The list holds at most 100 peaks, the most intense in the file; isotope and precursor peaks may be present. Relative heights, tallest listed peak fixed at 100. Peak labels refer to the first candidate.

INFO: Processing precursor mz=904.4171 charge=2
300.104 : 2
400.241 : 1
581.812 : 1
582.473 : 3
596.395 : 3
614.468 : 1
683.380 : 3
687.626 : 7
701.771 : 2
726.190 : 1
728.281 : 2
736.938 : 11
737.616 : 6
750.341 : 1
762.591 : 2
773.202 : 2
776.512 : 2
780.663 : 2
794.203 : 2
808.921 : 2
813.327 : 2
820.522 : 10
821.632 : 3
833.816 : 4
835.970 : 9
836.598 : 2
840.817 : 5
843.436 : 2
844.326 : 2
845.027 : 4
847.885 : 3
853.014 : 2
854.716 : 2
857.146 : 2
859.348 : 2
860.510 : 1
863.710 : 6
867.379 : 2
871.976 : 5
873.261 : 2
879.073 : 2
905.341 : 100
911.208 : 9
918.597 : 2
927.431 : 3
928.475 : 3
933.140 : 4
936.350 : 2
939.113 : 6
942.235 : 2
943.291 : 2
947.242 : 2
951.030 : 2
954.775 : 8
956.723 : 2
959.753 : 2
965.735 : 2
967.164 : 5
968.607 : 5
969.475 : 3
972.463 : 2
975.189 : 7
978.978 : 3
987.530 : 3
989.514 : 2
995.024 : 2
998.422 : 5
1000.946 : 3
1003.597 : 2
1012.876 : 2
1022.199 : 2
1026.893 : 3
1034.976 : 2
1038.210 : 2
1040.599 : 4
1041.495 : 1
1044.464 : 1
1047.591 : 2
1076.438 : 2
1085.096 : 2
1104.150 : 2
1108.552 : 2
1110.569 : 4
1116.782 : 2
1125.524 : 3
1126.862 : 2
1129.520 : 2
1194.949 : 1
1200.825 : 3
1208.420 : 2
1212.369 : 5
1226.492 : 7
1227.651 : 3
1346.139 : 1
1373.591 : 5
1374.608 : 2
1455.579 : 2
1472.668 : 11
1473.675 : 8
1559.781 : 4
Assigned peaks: [(1125.524, "y10"), (927.431, "b8"), (1373.591, "b12"), (1472.668, "b13 +V"), (1559.781, "b14 +S"), (750.341, "y7-H2O"), (1374.608, "b12+i"), (1473.675, "b13+i")]
Candidate peptides: {"FPGFFSPM(+15.99)LGEFVSET": "high"}
Modified residues: oxidation on M8
Elemental formula: C86H118N16O25S
Error: +1.2 ppm
Share of listed intensity explained: 9%
Cleavages seen: 5 of 15
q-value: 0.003
Protein: Fibrinogen alpha chain (FGA, P02671)
Residues: 529-544
Species: Homo sapiens
Measured neutral mass: 1806.820 Da

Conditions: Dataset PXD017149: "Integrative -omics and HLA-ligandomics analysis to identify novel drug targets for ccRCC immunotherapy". In terms of species, the sample is from Homo sapiens. Sample details: material: tumor tissue; clinical group: clear cell renal cell carcinoma; extract: HLA class II peptides (Tü39 and L243 immunoprecipitation). The samples were not digested with a protease. Mass spectrometer LTQ Orbitrap, fragmentation CID.